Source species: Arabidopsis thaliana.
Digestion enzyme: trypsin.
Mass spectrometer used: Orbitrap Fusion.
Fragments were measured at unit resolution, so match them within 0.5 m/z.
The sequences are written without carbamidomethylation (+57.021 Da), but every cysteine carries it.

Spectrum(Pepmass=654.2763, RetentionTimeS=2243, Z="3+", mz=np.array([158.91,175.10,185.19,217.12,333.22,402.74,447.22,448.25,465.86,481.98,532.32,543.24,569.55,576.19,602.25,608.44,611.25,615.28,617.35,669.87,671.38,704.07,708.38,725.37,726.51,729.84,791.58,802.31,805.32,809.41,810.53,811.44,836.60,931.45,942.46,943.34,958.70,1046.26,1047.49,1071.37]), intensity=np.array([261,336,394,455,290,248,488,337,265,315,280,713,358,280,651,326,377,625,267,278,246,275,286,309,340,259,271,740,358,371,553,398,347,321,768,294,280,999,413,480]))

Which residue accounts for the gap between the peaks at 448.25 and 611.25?
Subtraction gives 163.00, which matches the residue mass of tyrosine (Y) (163.06).

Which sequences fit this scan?
LVEGSCPFEGCNYDSAR - 99%

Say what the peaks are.
y1 at 175.10; a2 at 185.19; y3 at 333.22; y4 at 448.25; y5 at 611.25; y6-NH3 at 708.38; y6 at 725.37; y14++ at 810.53; y8 at 942.46; y8 isotope at 943.34; y9 at 1071.37

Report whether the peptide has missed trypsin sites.
No missed cleavages.

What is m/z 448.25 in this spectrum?
mz=448.25; ion=y4; description=the last 4 residues (DSAR), charge 1+

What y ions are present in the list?
y1, y3, y4, y5, y6, y8, y9 and y14.

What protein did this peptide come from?
Methionine--tRNA ligase, cytoplasmic (At4g13780, Q9SVN5), residues 153 to 169; the same sequence is also encoded elsewhere (other genes: 4).